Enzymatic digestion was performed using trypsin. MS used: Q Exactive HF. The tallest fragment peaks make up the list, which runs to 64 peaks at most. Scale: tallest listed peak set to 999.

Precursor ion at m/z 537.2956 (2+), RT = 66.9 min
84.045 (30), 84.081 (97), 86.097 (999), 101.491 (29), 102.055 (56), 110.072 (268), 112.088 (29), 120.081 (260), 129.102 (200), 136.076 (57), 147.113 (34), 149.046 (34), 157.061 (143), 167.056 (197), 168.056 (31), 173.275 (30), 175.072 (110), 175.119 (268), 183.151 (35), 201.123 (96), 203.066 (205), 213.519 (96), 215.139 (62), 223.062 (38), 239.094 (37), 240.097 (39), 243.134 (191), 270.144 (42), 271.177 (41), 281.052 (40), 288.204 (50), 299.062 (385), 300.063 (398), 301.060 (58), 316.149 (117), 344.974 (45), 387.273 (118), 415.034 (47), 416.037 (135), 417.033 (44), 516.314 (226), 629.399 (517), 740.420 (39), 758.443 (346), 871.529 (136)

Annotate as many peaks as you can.
84.045 (imm(E-H2O)), 86.097 (imm(L/I)), 102.055 (imm(E)), 112.088 (imm(R-NH3)), 175.072 (a2+), 175.119 (y1+), 203.066 (b2+), 215.139 (internal LE-CO), 243.134 (internal LE), 271.177 (y2-NH3+), 288.204 (y2+), 316.149 (b3+), 387.273 (y3+), 516.314 (y4+), 629.399 (y5+), 758.443 (y6+), 871.529 (y7+)

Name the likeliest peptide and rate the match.
SDLELEVLR, confident

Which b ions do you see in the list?
b2 and b3.

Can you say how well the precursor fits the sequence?
The error is +0.2 ppm relative to the theoretical m/z of 537.2955.